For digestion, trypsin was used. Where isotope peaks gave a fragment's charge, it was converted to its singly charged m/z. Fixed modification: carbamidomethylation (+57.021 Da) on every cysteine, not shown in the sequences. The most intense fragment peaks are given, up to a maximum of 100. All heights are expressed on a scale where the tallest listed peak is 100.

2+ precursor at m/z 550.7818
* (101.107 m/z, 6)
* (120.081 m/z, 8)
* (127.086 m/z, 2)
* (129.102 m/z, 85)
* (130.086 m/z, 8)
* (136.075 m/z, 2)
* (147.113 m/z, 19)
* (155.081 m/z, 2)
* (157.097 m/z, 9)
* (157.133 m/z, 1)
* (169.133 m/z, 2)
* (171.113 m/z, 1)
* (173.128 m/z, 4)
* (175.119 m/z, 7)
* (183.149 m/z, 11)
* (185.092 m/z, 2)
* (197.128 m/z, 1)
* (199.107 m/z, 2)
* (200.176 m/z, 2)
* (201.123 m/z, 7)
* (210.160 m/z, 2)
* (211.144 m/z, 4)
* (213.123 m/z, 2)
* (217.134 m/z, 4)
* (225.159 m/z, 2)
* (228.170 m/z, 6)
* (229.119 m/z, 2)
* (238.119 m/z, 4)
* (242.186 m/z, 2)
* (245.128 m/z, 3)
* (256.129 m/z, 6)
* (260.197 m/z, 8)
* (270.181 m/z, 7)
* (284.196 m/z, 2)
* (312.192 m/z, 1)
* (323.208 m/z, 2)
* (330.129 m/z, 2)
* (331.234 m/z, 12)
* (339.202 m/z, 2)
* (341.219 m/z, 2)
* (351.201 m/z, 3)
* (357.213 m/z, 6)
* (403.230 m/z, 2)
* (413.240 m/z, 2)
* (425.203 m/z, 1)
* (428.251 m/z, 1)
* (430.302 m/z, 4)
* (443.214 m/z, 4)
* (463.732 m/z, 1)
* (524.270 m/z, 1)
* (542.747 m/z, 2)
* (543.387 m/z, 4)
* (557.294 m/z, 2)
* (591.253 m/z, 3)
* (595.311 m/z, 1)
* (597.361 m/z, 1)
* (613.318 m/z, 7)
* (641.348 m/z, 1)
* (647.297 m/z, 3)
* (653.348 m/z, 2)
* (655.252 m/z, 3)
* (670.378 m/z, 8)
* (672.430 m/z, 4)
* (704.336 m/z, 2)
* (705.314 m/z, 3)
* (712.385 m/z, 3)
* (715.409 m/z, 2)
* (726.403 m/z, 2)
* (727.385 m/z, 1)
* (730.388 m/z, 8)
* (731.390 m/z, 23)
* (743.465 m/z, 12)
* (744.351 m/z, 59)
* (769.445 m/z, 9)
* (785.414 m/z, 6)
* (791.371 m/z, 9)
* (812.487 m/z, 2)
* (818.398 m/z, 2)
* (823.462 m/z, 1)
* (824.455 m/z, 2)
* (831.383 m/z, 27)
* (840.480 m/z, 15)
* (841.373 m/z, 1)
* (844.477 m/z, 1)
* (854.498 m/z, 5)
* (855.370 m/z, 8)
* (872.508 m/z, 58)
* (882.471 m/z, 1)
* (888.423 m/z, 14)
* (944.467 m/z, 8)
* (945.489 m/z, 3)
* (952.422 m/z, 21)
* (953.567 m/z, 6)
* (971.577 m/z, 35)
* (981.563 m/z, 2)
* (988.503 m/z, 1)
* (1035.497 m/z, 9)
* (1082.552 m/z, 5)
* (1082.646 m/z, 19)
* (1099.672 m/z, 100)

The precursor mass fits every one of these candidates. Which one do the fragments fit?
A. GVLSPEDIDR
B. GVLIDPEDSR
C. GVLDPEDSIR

Choice A (GVLSPEDIDR). Number of matched b and y ions: 9 for A, 5 for B and 5 for C.

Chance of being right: 99%
Interpreted peaks:
- 129.10: a2
- 157.10: b2
- 175.12: y1
- 242.19: a3
- 270.18: b3
- 339.20: b4-H2O
- 357.21: b4
- 403.23: y3
- 463.73: y8-H2O^2
- 647.30: y5
- 744.35: y6
- 831.38: y7
- 944.47: y8